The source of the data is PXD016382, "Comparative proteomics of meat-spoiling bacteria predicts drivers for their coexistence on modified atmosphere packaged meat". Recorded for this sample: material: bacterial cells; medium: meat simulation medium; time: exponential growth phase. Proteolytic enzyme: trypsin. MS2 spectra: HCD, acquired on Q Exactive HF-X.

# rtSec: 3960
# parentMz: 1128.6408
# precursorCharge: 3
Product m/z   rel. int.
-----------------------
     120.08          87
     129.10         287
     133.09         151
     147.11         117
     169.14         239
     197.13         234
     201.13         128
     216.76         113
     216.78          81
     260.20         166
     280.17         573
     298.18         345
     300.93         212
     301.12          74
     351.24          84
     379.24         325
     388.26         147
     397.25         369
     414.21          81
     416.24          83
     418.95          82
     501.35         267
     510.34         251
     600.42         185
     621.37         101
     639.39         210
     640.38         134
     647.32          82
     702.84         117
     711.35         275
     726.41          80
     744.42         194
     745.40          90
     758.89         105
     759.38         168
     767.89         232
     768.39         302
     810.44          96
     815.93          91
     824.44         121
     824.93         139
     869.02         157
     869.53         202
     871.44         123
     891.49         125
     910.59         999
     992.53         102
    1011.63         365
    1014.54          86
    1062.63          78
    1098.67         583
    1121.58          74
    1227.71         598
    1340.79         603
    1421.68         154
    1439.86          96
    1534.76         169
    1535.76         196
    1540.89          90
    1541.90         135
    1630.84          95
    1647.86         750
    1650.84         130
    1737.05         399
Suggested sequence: KVGMTQVFTENGELIPVTVIESTPNVVLQLK (0.99)
Molecular formula: C152H255N37O47S
Monoisotopic mass: 3382.8422 Da
Intensity explained: 81%
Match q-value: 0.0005
Observed mass: 3382.901 Da
Order taken from the database: K1-M4, T5-V7, N11-E13, P16-T18, P24-V26
Ion assignments: imm. F (120.08) | y1-H2O (129.10) | y1 (147.11) | internal PV-CO (169.14) | internal PV (197.13) | internal VT (201.13) | y2 (260.20) | internal PVT-H2O (280.17) | internal PVT (298.18) | internal ENG (301.12) | y3 (388.26) | internal PVTV (397.25) | internal NGEL (414.21) | b4 (416.24) | y4 (501.35) | internal PVTVI (510.34) | y5 (600.42) | b13-NH3 2+ (702.84) | b13 2+ (711.35) | b7-H2O (726.41) | b7 (744.42) | b14-H2O 2+ (758.89) | b14-NH3 2+ (759.38) | b14 2+ (767.89) | b14 2+ M+1 (768.39) | b15-NH3 2+ (815.93) | b15 2+ (824.44) | y16 2+ (869.02) | y16 2+ M+1 (869.53) | b8 (891.49) | y8 (910.59) | b9 (992.53) | y9 (1011.63) | y10 (1098.67) | b10 (1121.58) | y11 (1227.71) | y12 (1340.79) | b13 (1421.68) | y13 (1439.86) | b14 (1534.76) | b14 M+1 (1535.76) | b15-NH3 (1630.84) | b15 (1647.86) | y16 (1737.05)